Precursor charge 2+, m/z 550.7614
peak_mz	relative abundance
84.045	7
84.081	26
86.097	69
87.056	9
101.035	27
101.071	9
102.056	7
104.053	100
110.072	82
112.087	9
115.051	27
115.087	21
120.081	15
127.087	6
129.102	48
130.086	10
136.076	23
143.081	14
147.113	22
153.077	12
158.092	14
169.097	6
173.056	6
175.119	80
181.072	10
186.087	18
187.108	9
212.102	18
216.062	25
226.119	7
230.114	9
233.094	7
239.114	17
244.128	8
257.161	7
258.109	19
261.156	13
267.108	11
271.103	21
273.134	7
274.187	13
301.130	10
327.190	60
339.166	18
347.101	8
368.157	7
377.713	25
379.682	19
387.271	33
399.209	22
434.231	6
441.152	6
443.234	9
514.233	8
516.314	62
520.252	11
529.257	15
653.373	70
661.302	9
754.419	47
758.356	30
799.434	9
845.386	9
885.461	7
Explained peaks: immonium E-H2O at 84.05 | immonium L/I at 86.10 | b1 at 101.04 | immonium E at 102.06 | immonium M at 104.05 | immonium H at 110.07 | immonium R-NH3 at 112.09 | y1-NH3 at 158.09 | y1 at 175.12 | b2 at 216.06 | int MT at 233.09 | int TH at 239.11 | y2-NH3 at 257.16 | int HE at 267.11 | y2 at 274.19 | y5++ at 327.19 | b3 at 347.10 | int THE at 368.16 | y6++ at 377.71 | y3 at 387.27 | y7-H2O++ at 434.23 | y7++ at 443.23 | y4 at 516.31 | y5 at 653.37 | y6 at 754.42 | y7 at 885.46
Top hit: [Carbamyl]-GDMTHELVR
Reliability: 0.99
Competing matches: none
Mods: carbamylation on the N-terminus; Theoretical neutral mass: 1099.5080 Da; Cleavages seen: 8 of 8; Protein: Tensin-1 (TNS1, Q9HBL0); Residues: 1621-1629; Protein's organism: Homo sapiens; Order not fixed by the main ion series: none

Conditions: The sample is from Homo sapiens. Digestion: trypsin. Peptide fragmentation: HCD.